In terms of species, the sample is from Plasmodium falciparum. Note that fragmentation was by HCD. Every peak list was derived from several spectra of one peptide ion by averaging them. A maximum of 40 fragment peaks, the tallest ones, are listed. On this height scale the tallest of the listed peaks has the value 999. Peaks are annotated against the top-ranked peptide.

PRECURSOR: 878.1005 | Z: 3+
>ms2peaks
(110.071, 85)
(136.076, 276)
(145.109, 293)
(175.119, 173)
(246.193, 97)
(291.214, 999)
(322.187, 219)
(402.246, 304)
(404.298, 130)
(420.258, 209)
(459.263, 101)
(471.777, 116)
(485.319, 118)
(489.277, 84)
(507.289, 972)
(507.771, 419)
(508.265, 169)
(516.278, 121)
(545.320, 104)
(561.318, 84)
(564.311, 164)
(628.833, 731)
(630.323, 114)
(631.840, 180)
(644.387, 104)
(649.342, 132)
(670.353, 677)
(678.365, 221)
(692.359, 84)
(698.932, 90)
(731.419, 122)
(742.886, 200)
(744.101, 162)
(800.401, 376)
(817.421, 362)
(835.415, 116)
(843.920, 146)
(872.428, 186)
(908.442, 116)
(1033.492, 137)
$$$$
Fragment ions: immonium Y 136.076; tag ion 145.109; y1 291.214; y2-H2O 402.246; y2 420.258; y3-H2O 489.277; y3 507.289; b7++ 507.771; b7++ iso1 508.265; b3 516.278; b8++ 564.311; b9++ 628.833; b4 630.323; y4 670.353; b10++ 678.365; b11++ 742.886; b12++ 800.401; y5 817.421; b13++ 843.920; parent-NH3+++ 872.428; b14++ 908.442; y7 1033.492
Best match: [iTRAQ4plex]-LEENLRDIEVEDSEFYSEK[iTRAQ4plex] (confidence 0.99)
PTMs: an iTRAQ 4-plex tag on the N-terminus and an iTRAQ 4-plex tag on K19 | Theoretical neutral mass: 2631.2795 Da | Matched intensity: 77%